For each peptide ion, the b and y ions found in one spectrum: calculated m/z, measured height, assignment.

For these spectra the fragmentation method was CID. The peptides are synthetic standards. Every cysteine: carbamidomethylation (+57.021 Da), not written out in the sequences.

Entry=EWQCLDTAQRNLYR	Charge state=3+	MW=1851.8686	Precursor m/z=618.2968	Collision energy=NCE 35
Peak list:
    picco 175.12: 1 = y1+
    picco 226.14: 1 = y3++
    picco 283.16: 1 = y4++
    picco 316.13: 2 = b2+
    picco 338.18: 5 = y2+
    picco 361.21: 5 = y5++
    picco 425.24: 3 = y6++
    picco 444.19: 3 = b3+
    picco 451.27: 1 = y3+
    picco 460.76: 11 = y7++
    picco 511.28: 27 = y8++
    picco 565.31: 5 = y4+
    picco 568.79: 83 = y9++
    picco 604.22: 5 = b4+
    picco 625.34: 24 = y10++
    picco 644.79: 1 = b10++
    picco 705.35: 100 = y11++
    picco 717.30: 2 = b5+
    picco 721.41: 1 = y5+
    picco 758.35: 1 = b12++
    picco 769.38: 26 = y12++
    picco 832.33: 2 = b6+
    picco 839.89: 1 = b13++
    picco 849.47: 1 = y6+
    picco 862.42: 1 = y13++
    picco 920.51: 1 = y7+
    picco 933.38: 1 = b7+
    picco 1004.41: 1 = b8+
    picco 1021.55: 1 = y8+
    picco 1132.47: 1 = b9+
    picco 1136.58: 1 = y9+

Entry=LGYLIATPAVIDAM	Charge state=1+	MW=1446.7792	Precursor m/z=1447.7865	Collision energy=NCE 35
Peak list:
    picco 447.26: 2 = b4+
    picco 449.21: 1 = y4+
    picco 548.27: 1 = y5+
    picco 560.34: 4 = b5+
    picco 619.31: 6 = y6+
    picco 631.38: 5 = b6+
    picco 716.36: 100 = y7+
    picco 732.43: 17 = b7+
    picco 817.41: 38 = y8+
    picco 829.48: 4 = b8+
    picco 888.45: 15 = y9+
    picco 900.52: 15 = b9+
    picco 999.59: 62 = b10+
    picco 1001.53: 10 = y10+
    picco 1112.67: 51 = b11+
    picco 1114.62: 9 = y11+
    picco 1227.70: 37 = b12+
    picco 1277.68: 3 = y12+
    picco 1298.74: 70 = b13+
    picco 1334.70: 1 = y13+

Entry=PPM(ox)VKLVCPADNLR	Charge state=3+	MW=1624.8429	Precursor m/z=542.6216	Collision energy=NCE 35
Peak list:
    picco 175.12: 3 = y1+
    picco 195.11: 1 = b2+
    picco 259.14: 1 = y4++
    picco 285.16: 1 = b5++
    picco 288.20: 2 = y2+
    picco 341.70: 2 = b6++
    picco 342.15: 5 = b3+
    picco 343.19: 28 = y6++
    picco 391.24: 6 = b7++
    picco 402.25: 16 = y3+
    picco 423.20: 32 = y7++
    picco 441.22: 5 = b4+
    picco 471.25: 49 = b8++
    picco 472.73: 7 = y8++
    picco 517.27: 14 = y4+
    picco 519.78: 6 = b9++
    picco 529.28: 6 = y9++
    picco 555.30: 4 = b10++
    picco 569.31: 8 = b5+
    picco 588.31: 68 = y5+
    picco 593.32: 2 = y10++
    picco 612.81: 20 = b11++
    picco 642.86: 6 = y11++
    picco 669.83: 2 = b12++
    picco 682.40: 14 = b6+
    picco 685.36: 100 = y6+
    picco 716.38: 10 = y12++
    picco 726.37: 3 = b13++
    picco 764.90: 27 = y13++
    picco 781.46: 9 = b7+
    picco 845.39: 15 = y7+
    picco 941.49: 5 = b8+
    picco 944.46: 2 = y8+
    picco 1057.55: 1 = y9+
    picco 1185.64: 1 = y10+
    picco 1284.71: 1 = y11+

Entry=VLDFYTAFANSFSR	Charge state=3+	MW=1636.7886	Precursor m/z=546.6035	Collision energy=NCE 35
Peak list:
    picco 175.12: 24 = y1+
    picco 205.11: 4 = y3++
    picco 213.16: 39 = b2+
    picco 262.15: 7 = y2+
    picco 305.65: 20 = y5++
    picco 328.19: 22 = b3+
    picco 341.17: 12 = y6++
    picco 409.22: 51 = y3+
    picco 414.70: 44 = y7++
    picco 450.22: 40 = y8++
    picco 475.26: 30 = b4+
    picco 496.25: 57 = y4+
    picco 500.75: 31 = y9++
    picco 582.28: 29 = y10++
    picco 610.29: 65 = y5+
    picco 638.32: 32 = b5+
    picco 681.33: 45 = y6+
    picco 713.33: 100 = y12++
    picco 739.37: 18 = b6+
    picco 769.87: 14 = y13++
    picco 810.40: 52 = b7+
    picco 828.40: 20 = y7+
    picco 899.44: 7 = y8+
    picco 957.47: 30 = b8+
    picco 1000.48: 2 = y9+
    picco 1028.51: 8 = b9+
    picco 1142.55: 2 = b10+

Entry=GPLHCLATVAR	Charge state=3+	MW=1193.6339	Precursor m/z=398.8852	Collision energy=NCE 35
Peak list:
    picco 155.08: 3 = b2+
    picco 173.12: 6 = y3++
    picco 175.12: 2 = y1+
    picco 203.12: 1 = b4++
    picco 223.64: 13 = y4++
    picco 246.16: 22 = y2+
    picco 259.16: 3 = y5++
    picco 268.17: 2 = b3+
    picco 283.13: 2 = b5++
    picco 315.70: 1 = y6++
    picco 339.67: 33 = b6++
    picco 345.22: 27 = y3+
    picco 375.19: 100 = b7++
    picco 395.72: 1 = y7++
    picco 405.22: 4 = b4+
    picco 425.72: 17 = b8++
    picco 446.27: 91 = y4+
    picco 464.25: 4 = y8++
    picco 475.25: 8 = b9++
    picco 510.77: 1 = b10++
    picco 517.31: 24 = y5+
    picco 520.79: 15 = y9++
    picco 565.26: 1 = b5+
    picco 569.31: 1 = y10++
    picco 630.39: 1 = y6+
    picco 678.34: 6 = b6+
    picco 749.38: 9 = b7+
    picco 790.42: 1 = y7+
    picco 850.42: 1 = b8+

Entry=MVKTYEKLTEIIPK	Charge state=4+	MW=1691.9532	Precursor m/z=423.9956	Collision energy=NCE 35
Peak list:
    picco 122.59: 1 = y2++
    picco 147.11: 2 = y1+
    picco 179.13: 1 = y3++
    picco 180.11: 1 = b3++
    picco 230.63: 1 = b4++
    picco 231.12: 2 = b2+
    picco 235.67: 1 = y4++
    picco 244.17: 11 = y2+
    picco 294.16: 2 = b7+++
    picco 300.19: 1 = y5++
    picco 312.16: 1 = b5++
    picco 331.85: 1 = b8+++
    picco 350.72: 1 = y6++
    picco 357.25: 13 = y3+
    picco 357.55: 13 = y9+++
    picco 359.21: 2 = b3+
    picco 365.54: 1 = b9+++
    picco 376.69: 2 = b6++
    picco 407.26: 18 = y7++
    picco 408.55: 8 = b10+++
    picco 440.73: 1 = b7++
    picco 446.24: 2 = b11+++
    picco 460.26: 1 = b4+
    picco 470.33: 5 = y4+
    picco 471.31: 4 = y8++
    picco 483.94: 2 = b12+++
    picco 488.29: 24 = y12+++
    picco 497.28: 7 = b8++
    picco 521.31: 100 = y13+++
    picco 547.80: 3 = b9++
    picco 599.38: 2 = y5+
    picco 612.32: 15 = b10++
    picco 617.36: 2 = y10++
    picco 623.32: 1 = b5+
    picco 667.88: 4 = y11++
    picco 668.86: 16 = b11++
    picco 700.42: 1 = y6+
    picco 725.40: 2 = b12++
    picco 731.93: 1 = y12++
    picco 752.36: 1 = b6+
    picco 813.51: 1 = y7+
    picco 880.46: 1 = b7+
    picco 941.60: 1 = y8+
    picco 993.54: 1 = b8+

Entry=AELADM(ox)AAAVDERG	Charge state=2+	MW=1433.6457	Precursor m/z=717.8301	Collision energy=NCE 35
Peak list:
    picco 201.09: 1 = b2+
    picco 232.14: 5 = y2+
    picco 314.17: 8 = b3+
    picco 359.18: 1 = y7++
    picco 361.18: 39 = y3+
    picco 385.21: 6 = b4+
    picco 468.22: 1 = y9++
    picco 476.21: 100 = y4+
    picco 500.24: 6 = b5+
    picco 525.73: 4 = y10++
    picco 561.25: 3 = y11++
    picco 575.28: 44 = y5+
    picco 617.79: 57 = y12++
    picco 646.32: 65 = y6+
    picco 647.27: 24 = b6+
    picco 680.31: 19 = b13++
    picco 682.31: 3 = y13++
    picco 788.39: 26 = y8+
    picco 789.34: 37 = b8+
    picco 860.38: 30 = b9+
    picco 935.43: 17 = y9+
    picco 959.45: 69 = b10+
    picco 1050.45: 32 = y10+
    picco 1074.48: 11 = b11+
    picco 1121.49: 22 = y11+
    picco 1203.52: 4 = b12+
    picco 1234.57: 4 = y12+

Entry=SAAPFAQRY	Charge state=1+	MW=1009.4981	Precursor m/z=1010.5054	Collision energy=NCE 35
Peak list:
    picco 327.17: 1 = b4+
    picco 338.18: 1 = y2+
    picco 466.24: 2 = y3+
    picco 474.23: 2 = b5+
    picco 537.28: 3 = y4+
    picco 545.27: 4 = b6+
    picco 673.33: 3 = b7+
    picco 684.35: 1 = y5+
    picco 781.40: 14 = y6+
    picco 829.43: 100 = b8+
    picco 852.44: 6 = y7+
    picco 923.47: 1 = y8+

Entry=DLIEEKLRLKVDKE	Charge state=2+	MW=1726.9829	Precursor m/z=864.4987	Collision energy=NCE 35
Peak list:
    picco 276.16: 7 = y2+
    picco 342.20: 2 = b3+
    picco 391.18: 6 = y3+
    picco 421.24: 1 = b7++
    picco 444.27: 1 = y7++
    picco 471.24: 5 = b4+
    picco 490.25: 8 = y4+
    picco 499.29: 1 = b8++
    picco 555.83: 4 = b9++
    picco 564.86: 1 = y9++
    picco 600.29: 3 = b5+
    picco 618.35: 4 = y5+
    picco 619.88: 6 = b10++
    picco 629.38: 5 = y10++
    picco 669.41: 15 = b11++
    picco 693.90: 2 = y11++
    picco 726.92: 56 = b12++
    picco 728.38: 9 = b6+
    picco 731.43: 5 = y6+
    picco 750.44: 16 = y12++
    picco 790.97: 100 = b13++
    picco 806.99: 83 = y13++
    picco 841.47: 6 = b7+
    picco 887.53: 8 = y7+
    picco 997.57: 9 = b8+
    picco 1000.61: 9 = y8+
    picco 1110.65: 9 = b9+
    picco 1128.71: 7 = y9+
    picco 1238.75: 20 = b10+
    picco 1257.75: 3 = y10+
    picco 1337.82: 39 = b11+
    picco 1386.80: 4 = y11+
    picco 1452.84: 25 = b12+
    picco 1499.88: 1 = y12+

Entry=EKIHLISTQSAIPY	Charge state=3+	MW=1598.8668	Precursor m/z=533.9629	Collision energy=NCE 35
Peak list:
    picco 182.08: 8 = y1+
    picco 186.12: 1 = b3++
    picco 258.14: 1 = b2+
    picco 279.13: 48 = y2+
    picco 311.19: 1 = b5++
    picco 367.73: 1 = b6++
    picco 371.23: 9 = b3+
    picco 392.22: 3 = y3+
    picco 411.25: 3 = b7++
    picco 463.26: 10 = y4+
    picco 508.29: 3 = b4+
    picco 550.29: 3 = y5+
    picco 569.32: 1 = b10++
    picco 604.84: 7 = b11++
    picco 615.33: 1 = y11++
    picco 621.37: 1 = b5+
    picco 661.38: 100 = b12++
    picco 709.90: 21 = b13++
    picco 734.46: 1 = b6+
    picco 735.92: 6 = y13++
    picco 779.39: 1 = y7+
    picco 821.49: 1 = b7+
    picco 866.43: 2 = y8+
    picco 922.54: 1 = b8+
    picco 979.51: 1 = y9+
    picco 1092.59: 1 = y10+
    picco 1137.63: 1 = b10+

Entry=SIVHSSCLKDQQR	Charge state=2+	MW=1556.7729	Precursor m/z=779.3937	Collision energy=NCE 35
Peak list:
    picco 300.19: 1 = b3+
    picco 303.18: 4 = y2+
    picco 306.16: 2 = b6++
    picco 386.18: 1 = b7++
    picco 394.22: 1 = y6++
    picco 431.24: 78 = y3+
    picco 437.25: 22 = b4+
    picco 474.24: 1 = y7++
    picco 524.28: 16 = b5+
    picco 546.26: 44 = y4+
    picco 561.27: 10 = y9++
    picco 611.31: 9 = b6+
    picco 628.31: 3 = b11++
    picco 629.80: 58 = y10++
    picco 674.36: 29 = y5+
    picco 679.34: 76 = y11++
    picco 735.88: 4 = y12++
    picco 771.35: 25 = b7+
    picco 787.44: 11 = y6+
    picco 884.43: 15 = b8+
    picco 947.47: 24 = y7+
    picco 1012.52: 24 = b9+
    picco 1034.50: 59 = y8+
    picco 1121.54: 100 = y9+
    picco 1127.55: 41 = b10+
    picco 1255.61: 4 = b11+
    picco 1258.60: 25 = y10+
    picco 1357.66: 3 = y11+
    picco 1383.67: 11 = b12+